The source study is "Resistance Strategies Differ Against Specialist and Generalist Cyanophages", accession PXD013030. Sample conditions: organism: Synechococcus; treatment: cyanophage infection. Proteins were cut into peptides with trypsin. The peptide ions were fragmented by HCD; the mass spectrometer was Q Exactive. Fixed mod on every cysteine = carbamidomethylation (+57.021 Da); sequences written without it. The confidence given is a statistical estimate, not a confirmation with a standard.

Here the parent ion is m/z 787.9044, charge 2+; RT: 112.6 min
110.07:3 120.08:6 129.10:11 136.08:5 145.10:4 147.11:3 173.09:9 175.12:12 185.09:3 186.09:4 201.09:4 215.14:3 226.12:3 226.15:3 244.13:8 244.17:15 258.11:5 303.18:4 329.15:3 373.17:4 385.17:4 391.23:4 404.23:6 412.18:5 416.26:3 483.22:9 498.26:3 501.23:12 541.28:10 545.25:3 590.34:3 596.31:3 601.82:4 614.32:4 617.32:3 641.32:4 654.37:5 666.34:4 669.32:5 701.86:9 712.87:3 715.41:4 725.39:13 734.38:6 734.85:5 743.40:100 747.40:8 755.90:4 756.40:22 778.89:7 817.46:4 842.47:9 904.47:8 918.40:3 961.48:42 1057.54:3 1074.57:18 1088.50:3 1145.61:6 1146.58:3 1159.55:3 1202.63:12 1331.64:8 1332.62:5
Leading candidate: TAAEGAIGSYIHTGAR
Certainty: 90%
Other possibilities: n/a
PTMs: none
Theoretical neutral mass: 1573.7849 Da
Share of listed intensity explained: 45%
Backbone bonds with an ion: 12 of 15
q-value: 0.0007
Annotation:
110.07 3 imm H
120.08 6 unknown
129.10 11 unknown
136.08 5 imm Y
145.10 4 a2
147.11 3 unknown
173.09 9 b2
175.12 12 y1
185.09 3 unknown
186.09 4 unknown
201.09 4 int. AE
215.14 3 unknown
226.12 3 b3-18
226.15 3 unknown
244.13 8 b3
244.17 15 unknown
258.11 5 int. AEG
303.18 4 y3
329.15 3 int. AAEG
373.17 4 b4
385.17 4 unknown
391.23 4 unknown
404.23 6 y4
412.18 5 b5-18
416.26 3 unknown
483.22 9 b6-18
498.26 3 unknown
501.23 12 b6
541.28 10 y5
545.25 3 unknown
590.34 3 unknown
596.31 3 b7-18
601.82 4 y12^2
614.32 4 b7
617.32 3 unknown
641.32 4 unknown
654.37 5 y6
666.34 4 y13^2
669.32 5 unknown
701.86 9 y14^2
712.87 3 unknown
715.41 4 unknown
725.39 13 unknown
734.38 6 unknown
734.85 5 unknown
743.40 100 unknown
747.40 8 unknown
755.90 4 unknown
756.40 22 unknown
778.89 7 precursor-18^2
817.46 4 unknown
842.47 9 unknown
904.47 8 y8
918.40 3 unknown
961.48 42 y9
1057.54 3 y10-17
1074.57 18 y10
1088.50 3 unknown
1145.61 6 y11
1146.58 3 unknown
1159.55 3 unknown
1202.63 12 y12
1331.64 8 unknown
1332.62 5 unknown